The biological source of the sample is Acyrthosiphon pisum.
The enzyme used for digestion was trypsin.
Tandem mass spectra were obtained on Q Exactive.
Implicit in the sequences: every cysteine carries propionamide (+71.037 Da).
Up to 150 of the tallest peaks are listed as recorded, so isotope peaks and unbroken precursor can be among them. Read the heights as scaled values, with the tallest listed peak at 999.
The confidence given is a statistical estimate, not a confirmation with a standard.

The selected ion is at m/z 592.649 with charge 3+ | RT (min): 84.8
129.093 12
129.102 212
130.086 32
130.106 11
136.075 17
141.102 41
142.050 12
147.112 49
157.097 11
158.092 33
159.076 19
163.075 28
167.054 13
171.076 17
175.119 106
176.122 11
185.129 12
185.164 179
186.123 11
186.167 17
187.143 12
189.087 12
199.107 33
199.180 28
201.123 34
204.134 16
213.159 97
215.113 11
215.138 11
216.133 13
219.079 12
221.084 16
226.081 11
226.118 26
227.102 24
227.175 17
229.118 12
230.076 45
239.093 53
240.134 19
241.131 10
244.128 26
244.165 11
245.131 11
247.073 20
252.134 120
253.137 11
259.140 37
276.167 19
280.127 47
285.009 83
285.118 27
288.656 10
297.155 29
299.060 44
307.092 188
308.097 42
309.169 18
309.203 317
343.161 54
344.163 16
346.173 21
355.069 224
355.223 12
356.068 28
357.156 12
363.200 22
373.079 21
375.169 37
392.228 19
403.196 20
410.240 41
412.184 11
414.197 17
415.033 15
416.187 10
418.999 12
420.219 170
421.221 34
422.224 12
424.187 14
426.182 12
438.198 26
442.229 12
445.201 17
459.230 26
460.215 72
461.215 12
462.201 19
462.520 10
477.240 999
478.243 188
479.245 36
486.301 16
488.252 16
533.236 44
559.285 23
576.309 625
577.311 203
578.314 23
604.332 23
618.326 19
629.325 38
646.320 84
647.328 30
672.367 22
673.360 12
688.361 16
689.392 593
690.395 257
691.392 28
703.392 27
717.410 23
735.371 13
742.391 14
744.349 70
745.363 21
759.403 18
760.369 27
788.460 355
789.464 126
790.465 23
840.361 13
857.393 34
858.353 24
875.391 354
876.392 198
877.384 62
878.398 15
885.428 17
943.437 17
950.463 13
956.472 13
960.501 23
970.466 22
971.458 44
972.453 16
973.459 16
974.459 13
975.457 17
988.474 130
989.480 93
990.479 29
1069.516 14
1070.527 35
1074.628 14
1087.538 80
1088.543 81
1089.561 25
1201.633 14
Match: MDKSAINDIVLVGGSTR (99%)
PTMs: none; Formula: C74H130N22O26S; Calculated monoisotopic mass: 1774.9247 Da; Backbone bonds with an ion: 15 of 16; Protein: Heat shock 70 kDa protein cognate 4 (A0A8R2A6W2); Observed mass: 1774.925 Da; Residues whose order the peaks leave open: M1-D2
Fragment assignments: 129.102 is int VG-CO | 130.106 is int VG-CO isotope | 157.097 is int VG | 158.092 is y1-NH3 | 159.076 is int SA | 171.076 is int ST-H2O | 175.119 is y1 | 176.122 is y1 isotope | 185.129 is int AI | 185.164 is int IV-CO | 186.167 is int IV-CO isotope | 189.087 is int ST | 201.123 is int DI-CO | 213.159 is int IV | 216.133 is int KS | 219.079 is a2 | 229.118 is int DI | 230.076 is int ND | 244.128 is int DK | 247.073 is b2 | 259.140 is y2-NH3 | 276.167 is y2 | 288.656 is y6²⁺ | 343.161 is int IND | 344.163 is int IND isotope | 346.173 is y3-NH3 | 357.156 is b3-H2O | 363.200 is y3 | 375.169 is b3 | 403.196 is y4-NH3 | 414.197 is int AIND | 420.219 is y4 | 421.221 is y4 isotope | 422.224 is y4 2nd isotope | 438.198 is b8²⁺ | 442.229 is int NDIV | 459.230 is y5-H2O | 460.215 is y5-NH3 | 461.215 is y5-NH3 isotope | 462.201 is b4 | 477.240 is y5 | 478.243 is y5 isotope | 479.245 is y5 2nd isotope | 533.236 is b5 | 559.285 is y6-NH3 | 576.309 is y6 | 577.311 is y6 isotope | 578.314 is y6 2nd isotope | 618.326 is a6 | 646.320 is b6 | 647.328 is b6 isotope | 672.367 is y7-NH3 | 689.392 is y7 | 690.395 is y7 isotope | 691.392 is y7 2nd isotope | 760.369 is b7 | 788.460 is y8 | 789.464 is y8 isotope | 790.465 is y8 2nd isotope | 875.391 is b8 | 876.392 is b8 isotope | 970.466 is b9-H2O | 988.474 is b9 | 989.480 is b9 isotope | 990.479 is b9 2nd isotope | 1087.538 is b10 | 1088.543 is b10 isotope